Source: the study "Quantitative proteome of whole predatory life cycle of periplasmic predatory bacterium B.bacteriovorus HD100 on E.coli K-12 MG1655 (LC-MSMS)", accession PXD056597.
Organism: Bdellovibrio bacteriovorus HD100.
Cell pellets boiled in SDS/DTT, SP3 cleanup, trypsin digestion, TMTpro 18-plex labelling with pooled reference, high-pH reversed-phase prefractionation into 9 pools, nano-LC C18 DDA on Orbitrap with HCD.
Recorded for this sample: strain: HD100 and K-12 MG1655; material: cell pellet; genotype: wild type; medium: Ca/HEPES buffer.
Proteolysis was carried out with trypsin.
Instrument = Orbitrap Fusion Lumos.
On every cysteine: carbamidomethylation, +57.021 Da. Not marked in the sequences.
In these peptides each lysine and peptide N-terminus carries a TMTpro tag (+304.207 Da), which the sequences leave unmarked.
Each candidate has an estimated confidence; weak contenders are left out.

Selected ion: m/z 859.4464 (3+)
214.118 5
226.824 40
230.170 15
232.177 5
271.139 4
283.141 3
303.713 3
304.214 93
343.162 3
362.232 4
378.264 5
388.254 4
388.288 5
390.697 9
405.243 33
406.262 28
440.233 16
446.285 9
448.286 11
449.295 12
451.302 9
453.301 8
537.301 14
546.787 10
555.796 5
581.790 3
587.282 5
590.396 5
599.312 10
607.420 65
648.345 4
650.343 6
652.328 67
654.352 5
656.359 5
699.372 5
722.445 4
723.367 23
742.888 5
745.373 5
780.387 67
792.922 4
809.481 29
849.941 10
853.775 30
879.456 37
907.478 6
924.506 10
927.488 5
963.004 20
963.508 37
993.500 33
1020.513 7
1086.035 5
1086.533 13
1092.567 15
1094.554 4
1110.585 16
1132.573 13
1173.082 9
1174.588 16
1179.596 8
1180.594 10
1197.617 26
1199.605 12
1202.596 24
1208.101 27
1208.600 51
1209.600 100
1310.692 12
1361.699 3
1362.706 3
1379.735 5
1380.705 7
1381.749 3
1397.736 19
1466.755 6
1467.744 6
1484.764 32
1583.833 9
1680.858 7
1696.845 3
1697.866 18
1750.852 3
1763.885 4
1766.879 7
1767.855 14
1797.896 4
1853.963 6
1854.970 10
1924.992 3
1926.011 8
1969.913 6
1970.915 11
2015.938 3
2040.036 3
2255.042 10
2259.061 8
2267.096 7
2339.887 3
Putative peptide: TMDAGVNVSSLSWDSDKR
Probability: 99%
Error: -0.9 ppm
Bonds covered: 16 of 17
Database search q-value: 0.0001
Protein: Outer membrane protein (Bd2767, Q6MJK8)
Species: Bdellovibrio bacteriovorus
Measured neutral mass: 2575.317 Da
Residues the ladder does not order: K17-R18
Fragment ions:
int. VN: 214.118
int. GVN: 271.139
y2++: 304.214
int. DAGV: 343.162
a1+: 378.264
y4++: 405.243
b1+: 406.262
b2+: 537.301
y6-H2O++: 546.787
y6++: 555.796
y2-NH3+: 590.396
y7++: 599.312
y2+: 607.420
b3+: 652.328
y9++: 699.372
y3+: 722.445
b4+: 723.367
y10++: 742.888
b5+: 780.387
y4+: 809.481
p-NH3+++: 853.775
b6+: 879.456
y5-NH3+: 907.478
y5+: 924.506
y14++: 927.488
y15++: 963.004
y15++ 13C: 963.508
b7+: 993.500
y16++: 1020.513
y17++: 1086.035
y17++ 13C: 1086.533
b8+: 1092.567
y6+: 1110.585
b9+: 1179.596
y7-NH3+: 1180.594
y7+: 1197.617
y8+: 1310.692
b11-H2O+: 1361.699
b11-H2O+ 13C: 1362.706
y9-NH3+: 1380.705
y9+: 1397.736
b12+: 1466.755
y10-NH3+: 1467.744
y10+: 1484.764
y11+: 1583.833
y12-NH3+: 1680.858
y12+: 1697.866
b14+: 1767.855
y14+: 1853.963
y14+ 13C: 1854.970
y15+: 1924.992
b16+: 1969.913
b16+ 13C: 1970.915
y16+: 2040.036